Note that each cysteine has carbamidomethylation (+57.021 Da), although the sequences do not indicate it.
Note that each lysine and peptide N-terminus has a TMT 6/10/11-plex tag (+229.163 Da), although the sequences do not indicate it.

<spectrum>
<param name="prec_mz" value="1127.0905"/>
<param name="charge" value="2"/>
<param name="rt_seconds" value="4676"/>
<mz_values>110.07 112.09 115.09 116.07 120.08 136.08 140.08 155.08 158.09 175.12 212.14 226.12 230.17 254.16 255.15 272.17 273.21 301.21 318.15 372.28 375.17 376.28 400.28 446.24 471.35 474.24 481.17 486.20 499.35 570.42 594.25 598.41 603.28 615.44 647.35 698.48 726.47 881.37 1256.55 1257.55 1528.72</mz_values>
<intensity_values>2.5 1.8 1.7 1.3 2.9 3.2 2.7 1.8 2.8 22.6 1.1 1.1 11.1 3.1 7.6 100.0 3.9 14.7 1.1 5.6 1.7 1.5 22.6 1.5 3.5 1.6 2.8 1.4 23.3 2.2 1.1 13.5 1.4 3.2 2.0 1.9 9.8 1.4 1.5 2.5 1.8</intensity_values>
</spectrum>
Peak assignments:
ion	m/z
y1 +R	175.12
y2 +P	272.17
y5 +FID	647.35
b1 +A	301.21
b2 +V	400.28
b3 +V	499.35
b4 +V	598.41
b5 +Q	726.47
y1-NH3	158.09
y2-H2O	254.16
y2-NH3	255.15
a1	273.21
a2	372.28
a3	471.35
a4	570.42
a5	698.48
int(PG)	155.08
int(QP)	226.12
int(PGY)	318.15
int(PGYG)	375.17
int(PGYGV)	474.24
int(PGYGVE)	603.28
immonium R-NH3	112.09
immonium F	120.08
immonium Y	136.08
whole tag	230.17
Rank 1: AVVVQPGYGVEYDFIDPR (prob. 90%)
Chemical formula: C102[13C]4H158N23[15N]O30 | Calculated monoisotopic mass: 2252.1680 Da | Precursor error: -0.7 ppm | Cleavages seen: 8 of 17 | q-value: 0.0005 | Protein: GH24245p (Dmel\CG4610, Q9W245) | Location: 363-380

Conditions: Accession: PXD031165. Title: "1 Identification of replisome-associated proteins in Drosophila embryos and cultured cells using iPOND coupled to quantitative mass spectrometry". The sample comes from Drosophila melanogaster. Sample conditions: extract: iPOND streptavidin pull-down of EdU-labelled nascent chromatin; multiplexed conditions: EdU pulse and thymidine chase replicates. Proteins were digested with trypsin. Fragmented by HCD.